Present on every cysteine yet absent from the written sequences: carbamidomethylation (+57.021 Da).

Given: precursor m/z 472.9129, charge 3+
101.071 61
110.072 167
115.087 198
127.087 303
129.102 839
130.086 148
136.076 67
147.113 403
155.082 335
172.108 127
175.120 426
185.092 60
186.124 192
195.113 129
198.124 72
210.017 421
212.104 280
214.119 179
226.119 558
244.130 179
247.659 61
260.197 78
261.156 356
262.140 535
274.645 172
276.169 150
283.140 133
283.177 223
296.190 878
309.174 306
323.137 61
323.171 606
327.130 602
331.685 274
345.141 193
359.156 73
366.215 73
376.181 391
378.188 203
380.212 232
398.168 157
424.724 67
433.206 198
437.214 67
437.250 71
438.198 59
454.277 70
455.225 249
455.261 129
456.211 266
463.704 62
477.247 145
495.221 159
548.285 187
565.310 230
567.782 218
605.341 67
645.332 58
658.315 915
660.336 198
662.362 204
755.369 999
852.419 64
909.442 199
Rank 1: PGKPQGPPPQGDNK (very high, 99%)
Theoretical neutral mass: 1415.7157 Da
Matched intensity: 64%
Order taken from the database: P4-Q5, P9-Q10
Peak assignments:
ion	m/z
y7	755.369
y6	658.315
y1-H2O	129.102
b7-NH3^2	323.171
internal PQ	226.119
y1	147.113
y3	376.181
y2	261.156
b2	155.082
a2	127.087
b7^2	331.685
y9^2	455.225
b8^2	380.212
b6	565.310
b3	283.177
y11^2	567.782
b7	662.362
y7^2	378.188
y9	909.442
y4	433.206
y13^2	660.336
internal GK	186.124
b6-NH3	548.285
y2-NH3	244.130
b6-NH3^2	274.645
internal PPQGD	495.221
internal PQGD	398.168
y1-NH3	130.086
internal PQGPP	477.247
internal PQG	283.140
internal PP	195.113
y3-NH3	359.156
internal PQ-CO	198.124
y8	852.419
immonium Q	101.071
b7-NH3	645.332

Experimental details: Species sampled: Homo sapiens. Experimental condition: material: stimulated saliva; extract: LysC and trypsin digest; method: nano-LC C18 reversed phase, Q Exactive HF, top12 DDA HCD. Ions fragmented via HCD.